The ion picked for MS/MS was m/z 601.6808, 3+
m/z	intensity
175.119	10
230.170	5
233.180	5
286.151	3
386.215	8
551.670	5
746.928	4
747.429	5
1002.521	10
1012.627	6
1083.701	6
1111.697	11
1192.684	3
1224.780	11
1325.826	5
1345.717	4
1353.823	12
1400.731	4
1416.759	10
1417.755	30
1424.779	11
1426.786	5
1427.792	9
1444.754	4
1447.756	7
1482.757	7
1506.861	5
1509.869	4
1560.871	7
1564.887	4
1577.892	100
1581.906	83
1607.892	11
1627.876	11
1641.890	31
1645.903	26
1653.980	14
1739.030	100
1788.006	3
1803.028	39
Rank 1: (+304.21)-K(+304.21)STSVLEM(+15.99)QR
Confidence: very likely, 90%
Mods: a TMTpro tag on the N-terminus, a TMTpro tag on K1 and oxidation on M8
Molecular formula: C64[13C]14H137N17[15N]4O24S
Monoisotopic mass: 1802.0217 Da
Precursor error: -0.6 ppm
Intensity explained: 19%
From protein: PDZ and LIM domain protein 5-like (LOC103062788, A0A9F2WB60)
Protein positions: 229-238
Protein's organism: Python bivittatus
Fragment matches:
175.119	10	y(1)
230.170	5	unassigned
233.180	5	unassigned
286.151	3	y(2)-NH3
386.215	8	y(3)-CH4SO
551.670	5	unassigned
746.928	4	unassigned
747.429	5	unassigned
1002.521	10	y(9)-CH4SO
1012.627	6	b(4)
1083.701	6	a(5)
1111.697	11	b(5)
1192.684	3	unassigned
1224.780	11	b(6)
1325.826	5	a(7)
1345.717	4	unassigned
1353.823	12	b(7)
1400.731	4	unassigned
1416.759	10	unassigned
1417.755	30	unassigned
1424.779	11	unassigned
1426.786	5	unassigned
1427.792	9	unassigned
1444.754	4	unassigned
1447.756	7	unassigned
1482.757	7	unassigned
1506.861	5	unassigned
1509.869	4	unassigned
1560.871	7	unassigned
1564.887	4	unassigned
1577.892	100	unassigned
1581.906	83	unassigned
1607.892	11	unassigned
1627.876	11	unassigned
1641.890	31	unassigned
1645.903	26	unassigned
1653.980	14	unassigned
1739.030	100	unassigned
1788.006	3	unassigned
1803.028	39	parent

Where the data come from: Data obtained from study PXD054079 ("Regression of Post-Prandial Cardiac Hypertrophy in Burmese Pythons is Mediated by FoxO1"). The sample originates from Python bivittatus. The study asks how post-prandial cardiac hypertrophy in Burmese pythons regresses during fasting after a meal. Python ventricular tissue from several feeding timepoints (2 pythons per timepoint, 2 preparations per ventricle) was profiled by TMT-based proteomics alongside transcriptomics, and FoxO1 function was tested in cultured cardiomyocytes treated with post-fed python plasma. Conditions of this sample: material: heart ventricle tissue; mixed: pooled feeding timepoints (TMT multiplex). Protein digestion was performed with trypsin. The data come from Q Exactive HF-X. The peak lists were processed by MaxQuant, which moves fragments of known charge to their 1+ m/z.